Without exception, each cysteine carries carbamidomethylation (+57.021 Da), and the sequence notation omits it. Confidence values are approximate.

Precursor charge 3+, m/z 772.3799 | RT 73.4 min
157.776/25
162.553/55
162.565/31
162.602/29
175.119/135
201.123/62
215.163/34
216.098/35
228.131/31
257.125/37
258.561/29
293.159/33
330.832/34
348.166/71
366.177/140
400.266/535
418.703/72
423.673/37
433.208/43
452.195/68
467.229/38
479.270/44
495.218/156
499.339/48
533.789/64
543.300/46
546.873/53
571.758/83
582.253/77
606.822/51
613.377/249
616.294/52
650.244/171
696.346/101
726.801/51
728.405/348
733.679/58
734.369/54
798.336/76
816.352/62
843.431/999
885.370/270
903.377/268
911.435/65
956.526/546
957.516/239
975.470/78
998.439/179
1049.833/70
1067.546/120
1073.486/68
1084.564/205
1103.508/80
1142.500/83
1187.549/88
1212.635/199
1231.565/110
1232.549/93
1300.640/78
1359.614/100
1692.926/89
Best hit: DLHESSFSLSGAQIDDNVPKR, confident, 99%
Modifications: none | Chemical formula: C98H155N29O36 | Calculated mass: 2314.1190 Da | Bond coverage: 15 of 20 | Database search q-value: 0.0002 | Protein match: Dihydropyrimidinase-related protein 5-like (LOC113102586, A0A6P6PLI5) | Precursor neutral mass: 2314.118 Da | Order taken from the database: D1-L2, S6-F7, L9-S10, G11-A12, P19-K20
Labelled peaks:
m/z 175.119: y1
m/z 400.266: y3
m/z 499.339: y4
m/z 613.377: y5
m/z 728.405: y6
m/z 843.431: y7
m/z 956.526: y8
m/z 1084.564: y9
m/z 1212.635: y11
m/z 606.822: y11²⁺
m/z 975.470: y18²⁺
m/z 696.346: y19³⁺
m/z 366.177: b3
m/z 495.218: b4
m/z 582.253: b5
m/z 816.352: b7
m/z 903.377: b8
m/z 452.195: b8²⁺
m/z 1103.508: b10
m/z 1231.565: b12
m/z 1359.614: b13
m/z 1067.546: y9-NH3
m/z 533.789: y9-H2O²⁺
m/z 348.166: b3-H2O
m/z 798.336: b7-H2O
m/z 885.370: b8-H2O
m/z 1142.500: b11-H2O
m/z 571.758: b11-H2O²⁺
m/z 201.123: a2
m/z 216.098: internal-SGA
m/z 257.125: internal-GAQ

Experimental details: Species sampled: Carassius carassius. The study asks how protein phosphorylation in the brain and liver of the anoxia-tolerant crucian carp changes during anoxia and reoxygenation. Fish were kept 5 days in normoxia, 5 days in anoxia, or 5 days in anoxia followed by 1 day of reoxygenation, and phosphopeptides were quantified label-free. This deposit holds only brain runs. The sample: material: brain; extract: phosphopeptides (TiO2 enrichment). Digestion enzyme: trypsin. Instrument of acquisition: Q Exactive.